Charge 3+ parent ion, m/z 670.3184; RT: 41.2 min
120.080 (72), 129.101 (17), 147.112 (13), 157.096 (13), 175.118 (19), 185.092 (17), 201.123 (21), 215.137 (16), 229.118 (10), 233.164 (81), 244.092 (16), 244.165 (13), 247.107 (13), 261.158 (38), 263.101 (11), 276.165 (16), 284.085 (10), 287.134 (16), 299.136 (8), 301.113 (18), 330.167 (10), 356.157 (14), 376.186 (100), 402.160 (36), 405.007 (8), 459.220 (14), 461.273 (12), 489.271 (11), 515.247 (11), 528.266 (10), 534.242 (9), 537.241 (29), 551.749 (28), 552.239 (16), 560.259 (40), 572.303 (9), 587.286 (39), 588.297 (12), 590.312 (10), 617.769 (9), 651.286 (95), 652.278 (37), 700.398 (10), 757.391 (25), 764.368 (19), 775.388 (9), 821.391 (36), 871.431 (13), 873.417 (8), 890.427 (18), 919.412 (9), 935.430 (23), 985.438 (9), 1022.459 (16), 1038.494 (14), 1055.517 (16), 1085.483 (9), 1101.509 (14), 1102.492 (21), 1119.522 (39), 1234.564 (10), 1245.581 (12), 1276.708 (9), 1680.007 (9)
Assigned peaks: 175.118 [y1], 276.165 [y2], 537.241 [y4], 651.286 [y5], 764.368 [y6], 821.391 [y7], 935.430 [y8], 1022.459 [y9], 1119.522 [y10], 560.259 [y10++], 1234.564 [y11], 617.769 [y11++], 261.158 [b2], 376.186 [b3], 489.271 [b4], 590.312 [b5], 775.388 [b7], 890.427 [b8], 1245.581 [b12], 587.286 [y5-CH4SO], 871.431 [y8-CH4SO], 459.220 [y8-H2O++], 1055.517 [y10-CH4SO], 1101.509 [y10-H2O], 1102.492 [y10-NH3], 528.266 [y10-CH4SO++], 551.749 [y10-NH3++], 572.303 [b5-H2O], 757.391 [b7-H2O], 233.164 [a2], 461.273 [a4], 157.096 [PS-CO internal], 185.092 [PS internal], 201.123 [DI-CO internal], 215.137 [IT internal], 229.118 [DI internal], 244.092 [QD internal], 263.101 [FD internal], 287.134 [TGQ internal], 299.136 [PSN internal], 301.113 [GQD internal], 356.157 [PSNG internal], 402.160 [TGQD internal], 120.080 [imm(F)]
Call: LFDITGQDPSNGLNNM[Oxidation]TR (confidence 0.99)
Molecular formula: C83H133N25O31S
Error: +0.7 ppm
Explained intensity: 82%
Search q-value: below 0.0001
Taxon: Caenorhabditis elegans

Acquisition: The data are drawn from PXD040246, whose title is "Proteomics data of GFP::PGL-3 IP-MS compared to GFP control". The sample comes from Caenorhabditis elegans. Sample details: material: embryos; treatment: heat stress (26 °C); extract: GFP-Trap immunoprecipitation. Proteins were proteolysed with trypsin. Instrument and fragmentation method: Orbitrap Exploris 480, HCD.